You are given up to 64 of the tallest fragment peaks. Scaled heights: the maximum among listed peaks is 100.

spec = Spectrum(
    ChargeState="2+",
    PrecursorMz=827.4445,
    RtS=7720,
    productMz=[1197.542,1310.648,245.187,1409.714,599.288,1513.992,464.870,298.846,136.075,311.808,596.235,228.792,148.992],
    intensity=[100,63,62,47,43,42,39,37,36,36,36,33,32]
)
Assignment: YALNHPDTVEGLVLI (0.90)
Molecular formula: C76H120N18O23
Calculated mass: 1652.8774 Da
Precursor error: -1.8 ppm
Intensity explained: 58%
Bond coverage: 4 of 14
Species: Homo sapiens
Cleavage: one end was not made by the enzyme
Order taken from the database: Y1-H5, P6-G11
Interpreted peaks: immonium Y = 136.075; y2 = 245.187; b5 = 599.288; b11 = 1197.542; b12 = 1310.648; b13 = 1409.714

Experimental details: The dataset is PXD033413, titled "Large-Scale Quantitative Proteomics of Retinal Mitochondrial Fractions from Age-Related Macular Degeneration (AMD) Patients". The sample was prepared from Homo sapiens. Sample conditions: material: retinal pigment epithelium, organelle-enriched fraction; clinical group: early AMD (Minnesota Grading System stage 2). Proteins were subjected to digestion with trypsin. The instrument was Orbitrap Fusion Lumos.